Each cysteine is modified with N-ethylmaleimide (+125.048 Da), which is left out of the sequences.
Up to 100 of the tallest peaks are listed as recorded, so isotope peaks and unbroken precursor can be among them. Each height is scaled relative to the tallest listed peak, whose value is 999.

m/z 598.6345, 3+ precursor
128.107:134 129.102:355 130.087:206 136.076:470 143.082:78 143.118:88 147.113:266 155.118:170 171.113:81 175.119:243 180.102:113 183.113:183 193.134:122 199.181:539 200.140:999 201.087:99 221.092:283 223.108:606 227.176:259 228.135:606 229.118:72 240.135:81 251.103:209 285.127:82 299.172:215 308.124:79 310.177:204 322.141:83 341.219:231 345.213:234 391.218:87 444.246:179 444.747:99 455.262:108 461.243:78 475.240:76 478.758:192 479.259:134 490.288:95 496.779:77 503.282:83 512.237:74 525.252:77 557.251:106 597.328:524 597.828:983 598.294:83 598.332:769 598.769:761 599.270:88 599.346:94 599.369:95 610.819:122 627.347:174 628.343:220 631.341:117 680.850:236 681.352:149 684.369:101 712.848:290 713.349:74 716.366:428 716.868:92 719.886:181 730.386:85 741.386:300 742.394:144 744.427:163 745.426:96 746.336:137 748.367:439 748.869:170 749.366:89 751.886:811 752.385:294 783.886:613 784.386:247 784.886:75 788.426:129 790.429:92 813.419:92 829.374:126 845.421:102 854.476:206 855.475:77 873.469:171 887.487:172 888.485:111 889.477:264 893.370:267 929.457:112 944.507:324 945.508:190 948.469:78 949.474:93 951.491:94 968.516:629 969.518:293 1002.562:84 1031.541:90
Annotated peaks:
175.119  y1 +R
788.426  y7
889.477  y8 +T
1002.562  y9 +I
610.819  y11(2+) +AM(+15.99)
712.848  y13(2+) +GM(+15.99)
748.367  y14(2+) +A
783.886  y15(2+) +A
228.135  b2 +NL
299.172  b3 +A
680.850  y13-64(2+)
716.366  y14-64(2+)
751.886  y15-64(2+)
200.140  a2
681.352  y13-64(2+) iso1
713.349  y13(2+) iso1
716.868  y14-64(2+) iso1
748.869  y14(2+) iso1
749.366  y14(2+) iso2
752.385  y15-64(2+) iso1
784.386  y15(2+) iso1
784.886  y15(2+) iso2
Best hit: NLAAGM(+15.99)AM(+15.99)ITGKDEIAR [99%]
Modifications: oxidation on M6 and oxidation on M8
Mass error: +0.3 ppm
Matched intensity: 30%
Cleavages seen: 8 of 16
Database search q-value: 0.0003
Protein match: Not1, isoform H (Not1, A0A0B4LEZ3)
Protein positions: 1564-1580
Protein's organism: Drosophila melanogaster
Neutral mass: 1792.882 Da
Order not shown by the fragments: N1-L2, G5-M6, A7-M8, G11-A16
Probable co-eluting peptide: SYAEIQENIK, 2+, precursor 597.80. Ions: y1 147.113, b2 251.103, b3 322.141, y4 503.282, y5 631.341, y6 744.427, y7 873.469, y8 944.507

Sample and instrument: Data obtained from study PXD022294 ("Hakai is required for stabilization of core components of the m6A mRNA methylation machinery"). The sample under study is from Drosophila melanogaster. Sample conditions: strain: S2R+; material: cells; genotype: control knockdown (lacZ dsRNA). Proteins were digested with trypsin. For these measurements the instrument was Q Exactive Plus and fragmentation was done by HCD.